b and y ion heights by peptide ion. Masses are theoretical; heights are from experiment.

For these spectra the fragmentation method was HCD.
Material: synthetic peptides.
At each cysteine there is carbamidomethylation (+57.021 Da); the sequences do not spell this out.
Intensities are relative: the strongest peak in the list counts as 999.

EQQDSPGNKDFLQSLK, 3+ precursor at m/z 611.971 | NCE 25
147.113 | 40 y1; 258.108 | 100 b2; 260.197 | 10 y2; 347.229 | 60 y3; 475.287 | 70 y4; 489.785 | 40 y8^2+
546.806 | 40 y9^2+; 575.317 | 90 y10^2+; 588.372 | 100 y5; 623.843 | 999 y11^2+; 667.359 | 639 y12^2+; 724.873 | 779 y13^2+
735.440 | 80 y6; 788.902 | 889 y14^2+; 850.467 | 100 y7; 978.562 | 20 y8

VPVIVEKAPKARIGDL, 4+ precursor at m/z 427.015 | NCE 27
132.102 | 30 y1; 197.128 | 200 b2; 409.281 | 30 b4; 435.264 | 90 y8^2+; 470.621 | 30 y13^3+; 470.782 | 50 y9^2+
503.643 | 60 y14^3+; 525.319 | 20 b15^3+; 534.830 | 70 y10^2+; 535.994 | 999 y15^3+; 599.351 | 70 y11^2+; 644.373 | 30 y6
648.885 | 260 y12^2+; 705.427 | 529 y13^2+; 754.962 | 140 y14^2+; 869.520 | 80 y8; 940.557 | 20 y9

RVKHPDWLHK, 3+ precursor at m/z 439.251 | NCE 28
147.113 | 320 y1; 256.177 | 40 b2; 261.169 | 120 b4^2+; 284.172 | 180 y2; 309.695 | 60 b5^2+; 367.209 | 200 b6^2+
384.272 | 190 b3; 397.256 | 50 y3; 398.211 | 999 y6^2+; 460.248 | 110 b7^2+; 466.741 | 60 y7^2+; 516.791 | 360 b8^2+
521.331 | 929 b4; 583.335 | 180 y4; 585.320 | 519 b9^2+; 698.362 | 210 y5; 733.410 | 60 b6; 795.415 | 330 y6
919.490 | 30 b7; 932.474 | 20 y7; 1032.574 | 180 b8

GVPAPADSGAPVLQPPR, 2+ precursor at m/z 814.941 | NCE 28
157.097 | 10 b2; 175.119 | 10 y1; 254.150 | 110 b3; 325.187 | 80 b4; 369.224 | 300 y3; 497.283 | 60 y4
610.367 | 30 y5; 652.852 | 949 y13^2+; 688.370 | 60 y14^2+; 695.336 | 20 b8; 736.896 | 999 y15^2+; 806.488 | 380 y7
823.394 | 30 b10; 877.525 | 50 y8; 934.547 | 100 y9; 1021.579 | 120 y10; 1136.606 | 90 y11; 1207.643 | 50 y12
1260.658 | 30 b14; 1304.696 | 320 y13; 1375.733 | 40 y14; 1472.786 | 20 y15